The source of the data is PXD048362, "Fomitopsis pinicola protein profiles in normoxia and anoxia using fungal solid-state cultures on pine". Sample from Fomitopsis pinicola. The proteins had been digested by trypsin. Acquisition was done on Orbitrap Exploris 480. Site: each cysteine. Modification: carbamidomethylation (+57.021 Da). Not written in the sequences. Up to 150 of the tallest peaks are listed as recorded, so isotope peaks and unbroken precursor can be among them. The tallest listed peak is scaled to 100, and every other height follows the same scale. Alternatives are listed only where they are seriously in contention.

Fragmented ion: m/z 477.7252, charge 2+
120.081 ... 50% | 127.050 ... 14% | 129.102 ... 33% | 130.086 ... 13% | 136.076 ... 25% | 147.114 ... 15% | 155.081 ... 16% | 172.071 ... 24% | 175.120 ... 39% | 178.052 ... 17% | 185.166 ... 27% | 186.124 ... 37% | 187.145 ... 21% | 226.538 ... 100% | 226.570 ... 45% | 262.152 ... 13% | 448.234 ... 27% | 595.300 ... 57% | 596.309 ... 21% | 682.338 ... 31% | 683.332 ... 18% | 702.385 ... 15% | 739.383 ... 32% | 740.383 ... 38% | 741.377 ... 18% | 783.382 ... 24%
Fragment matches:
* 175.120 = y1 +R
* 448.234 = y3 +SW
* 595.300 = y4 +F
* 682.338 = y5 +S
* 783.382 = y6 +T
* 172.071 = b2 +GN
* 120.081 = imm F
* 596.309 = y4 M+1
Candidate: GNTSFSWR, 99%
Modified residues: none
Molecular formula: C42H59N13O13
Calculated mass: 953.4355 Da
Precursor error: +0.3 ppm
Explained intensity: 35%
Bond coverage: 5 of 7
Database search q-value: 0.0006
Source protein: PARP-type domain-containing protein (FOMPIDRAFT_1038644, S8DV25)
Protein positions: 50-57
Order not fixed by the main ion series: G1-N2, S6-W7